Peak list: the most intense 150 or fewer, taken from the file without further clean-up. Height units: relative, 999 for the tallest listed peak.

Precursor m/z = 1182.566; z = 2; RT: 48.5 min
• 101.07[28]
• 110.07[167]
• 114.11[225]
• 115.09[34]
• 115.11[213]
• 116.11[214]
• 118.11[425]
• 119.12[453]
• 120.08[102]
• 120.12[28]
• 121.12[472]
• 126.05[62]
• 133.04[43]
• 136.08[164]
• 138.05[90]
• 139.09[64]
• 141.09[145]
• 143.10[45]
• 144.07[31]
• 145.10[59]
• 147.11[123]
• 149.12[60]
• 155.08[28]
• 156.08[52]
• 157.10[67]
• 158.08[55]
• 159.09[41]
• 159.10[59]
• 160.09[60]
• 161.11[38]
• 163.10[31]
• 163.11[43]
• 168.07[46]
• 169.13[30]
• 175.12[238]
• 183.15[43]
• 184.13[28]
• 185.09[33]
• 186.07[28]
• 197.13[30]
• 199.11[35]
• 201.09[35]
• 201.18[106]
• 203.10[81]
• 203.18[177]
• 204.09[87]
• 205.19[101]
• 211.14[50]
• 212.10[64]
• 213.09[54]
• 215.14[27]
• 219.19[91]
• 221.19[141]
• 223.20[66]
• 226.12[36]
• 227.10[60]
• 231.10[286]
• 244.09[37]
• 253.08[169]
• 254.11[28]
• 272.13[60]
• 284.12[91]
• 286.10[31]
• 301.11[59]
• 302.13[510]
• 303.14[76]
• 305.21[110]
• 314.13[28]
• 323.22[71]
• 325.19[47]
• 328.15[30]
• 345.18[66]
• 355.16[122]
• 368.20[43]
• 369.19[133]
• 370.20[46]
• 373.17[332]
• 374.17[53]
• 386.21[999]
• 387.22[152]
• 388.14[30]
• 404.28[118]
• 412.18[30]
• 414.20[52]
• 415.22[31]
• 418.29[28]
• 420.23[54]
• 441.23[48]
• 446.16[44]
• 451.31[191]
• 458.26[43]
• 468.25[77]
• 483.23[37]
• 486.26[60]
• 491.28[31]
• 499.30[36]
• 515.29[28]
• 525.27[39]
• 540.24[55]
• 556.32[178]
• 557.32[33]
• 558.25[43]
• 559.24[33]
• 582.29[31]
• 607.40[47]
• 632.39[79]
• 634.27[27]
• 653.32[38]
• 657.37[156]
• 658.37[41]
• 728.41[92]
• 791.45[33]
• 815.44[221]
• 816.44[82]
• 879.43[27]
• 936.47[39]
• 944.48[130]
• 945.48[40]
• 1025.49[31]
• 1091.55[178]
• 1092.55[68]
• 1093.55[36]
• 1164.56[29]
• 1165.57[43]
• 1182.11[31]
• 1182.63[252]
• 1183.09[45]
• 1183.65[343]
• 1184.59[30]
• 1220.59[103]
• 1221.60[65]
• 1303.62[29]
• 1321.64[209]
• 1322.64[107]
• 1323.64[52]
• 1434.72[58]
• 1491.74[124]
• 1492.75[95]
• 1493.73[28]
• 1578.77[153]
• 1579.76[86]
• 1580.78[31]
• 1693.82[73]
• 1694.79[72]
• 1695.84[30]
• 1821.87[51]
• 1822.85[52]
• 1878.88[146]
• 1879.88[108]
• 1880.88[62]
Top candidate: TEAALGGADSGLTEFESATGIPNR
Probability: 0.99
Modifications: none
Chemical formula: C99H158N28O39
Theoretical neutral mass: 2363.1241 Da
Order not fixed by the main ion series: T1-E2, G7-A8, P22-N23
Fragment annotation: y3 at 386.21 | b3 at 302.13 | reporter at 121.12 | reporter at 119.12 | reporter at 118.11 | b4 at 373.17 | b2 at 231.10 | y1 at 175.12 | reporter at 114.11 | y8 at 815.44 | reporter at 116.11 | reporter at 115.11 | y12 at 1321.64 | y5 at 556.32 | y10 at 1091.55 | y6 at 657.37 | y15 at 1578.77 | y3 M+1 at 387.22 | y19 at 1878.88 | y3-NH3 at 369.19 | y9 at 944.48 | y14 at 1491.74 | b4-H2O at 355.16 | y19 M+1 at 1879.88 | y12 M+1 at 1322.64 | y11 at 1220.59 | y14 M+1 at 1492.75 | y7 at 728.41 | b3-H2O at 284.12 | y8 M+1 at 816.44 | a2 at 203.10 | b5-H2O at 468.25 | b3 M+1 at 303.14 | y16 at 1693.82 | y10 M+1 at 1092.55 | a4 at 345.18 | y11 M+1 at 1221.60 | PN internal at 212.10 | y19 M+2 at 1880.88 | EAA internal at 272.13 | b5 at 486.26 | GGAD internal at 301.11 | y13 at 1434.72 | b2-H2O at 213.09 | y12 M+2 at 1323.64 | y18 at 1821.87 | IP internal at 211.14 | IPN internal at 325.19 | a5 at 458.26 | IP-CO internal at 183.15 | y6 M+1 at 658.37 | y9 M+1 at 945.48 | b6-H2O at 525.27 | GAD internal at 244.09 | y10 M+2 at 1093.55 | y4 at 499.30 | EA internal at 201.09 | b7-H2O at 582.29 | b12-H2O at 1025.49 | LT-H2O internal at 197.13 | y12-H2O at 1303.62 | reporter at 120.12 | LT internal at 215.14

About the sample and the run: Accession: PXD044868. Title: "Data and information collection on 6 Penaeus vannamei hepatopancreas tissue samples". Source organism: Penaeus vannamei. Experimental condition: material: hepatopancreas; treatment: white spot syndrome virus infection; time: 12 h post infection. The proteins were cleaved with trypsin. The mass spectrometer used for acquisition was Q Exactive HF.